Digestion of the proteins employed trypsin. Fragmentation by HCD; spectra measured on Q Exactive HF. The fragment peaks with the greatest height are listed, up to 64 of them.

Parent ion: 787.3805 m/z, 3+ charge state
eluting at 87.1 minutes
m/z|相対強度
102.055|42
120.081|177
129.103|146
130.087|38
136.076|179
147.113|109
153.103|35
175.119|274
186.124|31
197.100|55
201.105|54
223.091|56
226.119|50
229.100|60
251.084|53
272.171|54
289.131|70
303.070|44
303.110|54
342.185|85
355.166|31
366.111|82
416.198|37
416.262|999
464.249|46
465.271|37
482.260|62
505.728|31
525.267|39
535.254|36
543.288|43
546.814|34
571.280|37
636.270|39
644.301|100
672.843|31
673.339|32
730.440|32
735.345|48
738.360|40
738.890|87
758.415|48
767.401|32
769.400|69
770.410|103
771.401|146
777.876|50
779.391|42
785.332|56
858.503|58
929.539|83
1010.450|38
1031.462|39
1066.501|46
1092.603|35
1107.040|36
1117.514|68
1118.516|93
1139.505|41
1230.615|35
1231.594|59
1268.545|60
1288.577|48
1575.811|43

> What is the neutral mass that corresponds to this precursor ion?
It comes to 2359.120 Da, via (m/z − 1.00728) × 3.

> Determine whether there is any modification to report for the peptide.
Modifications to report: none.

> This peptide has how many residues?
The peptide is 21 residues long.

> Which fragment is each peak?
E immonium 102.055
F immonium 120.081
y(1)-H2O 129.103
y(1)-NH3 130.087
Y immonium 136.076
y(1) 147.113
a(2) 223.091
APG internal 226.119
b(2) 251.084
PGAE internal 355.166
b(3) 366.111
y(8)^2 465.271
b(10)^2 505.728
y(9)^2 546.814
y(6) 730.440
y(20)^3 738.360
y(14)-H2O^2 779.391
b(7) 785.332
y(7) 858.503
y(8) 929.539
b(10) 1010.450
y(9) 1092.603
y(20)^2 1107.040
b(11) 1139.505
b(12) 1268.545
y(14) 1575.811

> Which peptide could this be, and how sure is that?
FCDYGKAPGAEEYAQQDVLKK
Match confidence: very strong, 99%